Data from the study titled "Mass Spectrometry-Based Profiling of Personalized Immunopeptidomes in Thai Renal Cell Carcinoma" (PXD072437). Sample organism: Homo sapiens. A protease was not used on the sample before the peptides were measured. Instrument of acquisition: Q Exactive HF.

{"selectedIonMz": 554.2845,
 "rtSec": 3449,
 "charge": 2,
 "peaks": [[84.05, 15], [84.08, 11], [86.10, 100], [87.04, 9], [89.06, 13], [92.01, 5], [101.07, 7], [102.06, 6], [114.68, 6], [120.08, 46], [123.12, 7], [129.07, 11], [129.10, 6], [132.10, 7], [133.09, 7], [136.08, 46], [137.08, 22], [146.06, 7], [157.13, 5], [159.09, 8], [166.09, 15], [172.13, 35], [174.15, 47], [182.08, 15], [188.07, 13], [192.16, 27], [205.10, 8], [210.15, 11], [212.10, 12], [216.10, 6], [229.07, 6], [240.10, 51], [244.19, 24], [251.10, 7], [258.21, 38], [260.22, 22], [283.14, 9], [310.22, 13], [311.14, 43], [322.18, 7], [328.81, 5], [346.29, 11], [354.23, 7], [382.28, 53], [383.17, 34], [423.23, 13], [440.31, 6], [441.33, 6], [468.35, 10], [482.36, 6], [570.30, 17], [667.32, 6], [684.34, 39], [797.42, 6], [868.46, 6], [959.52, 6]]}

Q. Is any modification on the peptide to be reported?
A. Reportable modification: yes; cyclisation to pyroglutamate on the N-terminus.

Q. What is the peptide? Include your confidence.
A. (-17.03)-QQALNFTRF
Certainty: firm

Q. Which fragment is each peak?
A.
  84.05 a1
  86.10 imm. L/I
  101.07 imm. Q
  120.08 imm. F
  166.09 y1
  212.10 a2
  240.10 b2
  283.14 a3
  311.14 b3
  322.18 y2
  423.23 y3
  570.30 y4
  667.32 b6-H2O
  684.34 y5
  797.42 y6
  868.46 y7

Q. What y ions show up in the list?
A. y1, y2, y3, y4, y5, y6 and y7.